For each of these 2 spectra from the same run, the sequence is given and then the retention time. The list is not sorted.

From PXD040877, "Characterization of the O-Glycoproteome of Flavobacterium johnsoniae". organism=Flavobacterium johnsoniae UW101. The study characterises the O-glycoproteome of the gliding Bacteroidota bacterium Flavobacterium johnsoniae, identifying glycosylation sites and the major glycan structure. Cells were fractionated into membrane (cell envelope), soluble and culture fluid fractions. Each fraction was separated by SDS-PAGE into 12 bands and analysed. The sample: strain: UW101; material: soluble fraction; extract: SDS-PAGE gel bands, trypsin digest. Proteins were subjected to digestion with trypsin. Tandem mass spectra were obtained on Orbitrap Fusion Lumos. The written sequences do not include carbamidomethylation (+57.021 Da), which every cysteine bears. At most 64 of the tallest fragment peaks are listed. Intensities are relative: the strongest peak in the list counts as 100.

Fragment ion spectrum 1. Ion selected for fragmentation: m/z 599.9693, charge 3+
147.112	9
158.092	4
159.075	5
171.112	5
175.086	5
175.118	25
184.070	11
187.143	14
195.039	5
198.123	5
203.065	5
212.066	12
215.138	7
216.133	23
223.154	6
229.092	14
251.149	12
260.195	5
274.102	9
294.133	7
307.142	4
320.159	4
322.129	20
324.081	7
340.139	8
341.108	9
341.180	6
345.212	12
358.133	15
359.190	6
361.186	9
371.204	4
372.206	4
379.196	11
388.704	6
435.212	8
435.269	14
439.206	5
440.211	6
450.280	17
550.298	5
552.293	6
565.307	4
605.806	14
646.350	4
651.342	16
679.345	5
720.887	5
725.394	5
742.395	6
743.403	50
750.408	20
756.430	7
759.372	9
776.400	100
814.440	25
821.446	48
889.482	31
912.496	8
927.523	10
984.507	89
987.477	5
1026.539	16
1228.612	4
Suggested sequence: NNELVW[Oxidation]HLPNDFKR
Probability: 90%
Peak assignments:
158.092	y1-NH3
175.118	y1
212.066	b2-NH3
229.092	b2
341.108	b3-NH3
358.133	b3
388.704	y6++
439.206	internal VW[Oxidation]H
440.211	internal LPND
450.280	y3
552.293	internal LVW[Oxidation]H
565.307	y4
605.806	y9-H2O++
679.345	y5
720.887	y11++
759.372	y6-NH3
776.400	y6
889.482	y7
1026.539	y8
1228.612	y9
RT: 31.3 min

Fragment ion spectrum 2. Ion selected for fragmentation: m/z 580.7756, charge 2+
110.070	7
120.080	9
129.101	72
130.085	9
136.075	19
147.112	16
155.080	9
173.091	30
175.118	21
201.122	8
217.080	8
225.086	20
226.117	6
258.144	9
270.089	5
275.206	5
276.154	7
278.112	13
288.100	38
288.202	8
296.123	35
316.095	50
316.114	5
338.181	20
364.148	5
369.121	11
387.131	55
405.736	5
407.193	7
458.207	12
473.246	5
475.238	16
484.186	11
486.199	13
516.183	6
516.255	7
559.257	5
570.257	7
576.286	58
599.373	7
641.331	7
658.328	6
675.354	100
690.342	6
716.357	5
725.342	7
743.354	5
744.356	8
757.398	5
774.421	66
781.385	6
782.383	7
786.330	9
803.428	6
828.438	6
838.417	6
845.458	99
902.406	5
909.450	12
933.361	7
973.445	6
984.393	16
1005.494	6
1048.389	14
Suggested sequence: [Delta:H(2)C(2)]-ECAVVTHYR
Probability: 90%
Peak assignments:
110.070	immonium H
136.075	immonium Y
175.118	y1
201.122	internal VT
288.100	a2
316.095	b2
338.181	y2
369.121	b3-H2O
387.131	b3
458.207	y3-NH3
475.238	y3
486.199	b4
559.257	y4-NH3
576.286	y4
658.328	y5-NH3
675.354	y5
757.398	y6-NH3
774.421	y6
828.438	y7-NH3
845.458	y7
1005.494	y8
RT: 24.4 min